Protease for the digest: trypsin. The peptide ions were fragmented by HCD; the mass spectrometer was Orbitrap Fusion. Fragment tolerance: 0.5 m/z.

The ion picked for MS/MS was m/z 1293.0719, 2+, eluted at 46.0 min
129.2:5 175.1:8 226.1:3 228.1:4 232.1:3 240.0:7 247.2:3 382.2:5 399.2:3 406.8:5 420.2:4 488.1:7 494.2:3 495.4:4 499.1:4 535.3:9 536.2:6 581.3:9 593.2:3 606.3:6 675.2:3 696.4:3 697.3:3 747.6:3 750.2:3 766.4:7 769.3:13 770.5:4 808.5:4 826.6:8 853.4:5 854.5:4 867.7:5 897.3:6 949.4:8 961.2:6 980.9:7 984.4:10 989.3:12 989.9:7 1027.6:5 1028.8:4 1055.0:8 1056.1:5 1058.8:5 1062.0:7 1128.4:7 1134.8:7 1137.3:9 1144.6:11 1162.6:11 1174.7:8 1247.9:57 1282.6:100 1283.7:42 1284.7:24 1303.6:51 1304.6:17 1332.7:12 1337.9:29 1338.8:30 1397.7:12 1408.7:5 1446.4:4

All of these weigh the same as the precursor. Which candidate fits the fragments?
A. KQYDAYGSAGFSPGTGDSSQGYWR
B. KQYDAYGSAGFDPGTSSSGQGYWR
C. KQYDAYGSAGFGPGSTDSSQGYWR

Candidate B, KQYDAYGSAGFDPGTSSSGQGYWR. Number of matched b and y ions: 10 for A, 15 for B and 9 for C.

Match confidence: 99%
Labelled peaks: [(175.1, "y1"), (240.0, "b2-NH3"), (420.2, "b3"), (535.3, "b4"), (581.3, "y4"), (606.3, "b5"), (766.4, "y6"), (769.3, "b6"), (770.5, "b6 isotope"), (808.5, "b7-H2O"), (826.6, "b7"), (853.4, "y7"), (984.4, "b9"), (1128.4, "y10"), (1282.6, "y12"), (1283.7, "y12 isotope"), (1303.6, "b12"), (1304.6, "b12 isotope"), (1397.7, "y13")]